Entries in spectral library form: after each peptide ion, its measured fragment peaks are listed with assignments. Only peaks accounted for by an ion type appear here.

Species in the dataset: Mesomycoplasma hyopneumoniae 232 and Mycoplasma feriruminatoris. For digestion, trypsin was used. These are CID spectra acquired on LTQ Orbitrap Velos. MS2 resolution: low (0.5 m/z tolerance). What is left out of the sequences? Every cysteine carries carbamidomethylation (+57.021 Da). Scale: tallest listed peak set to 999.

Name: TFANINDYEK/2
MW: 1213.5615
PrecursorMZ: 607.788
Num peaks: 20
221.1 372 a2
249.1 169 b2
320.2 89 b3
434.2 55 b4
439.2 77 y3
529.3 46 b5-H2O
530.4 82 b5-NH3
531.3 35 b5-NH3 isotope
547.3 110 b5
554.4 84 y4
557.4 112 y9++
668.3 547 y5
669.3 161 y5 isotope
781.4 202 y6
782.3 81 y6 isotope
895.4 333 y7
896.5 151 y7 isotope
949.5 50 y8-NH3
966.5 999 y8
967.4 355 y8 isotope
Confidence: 0.99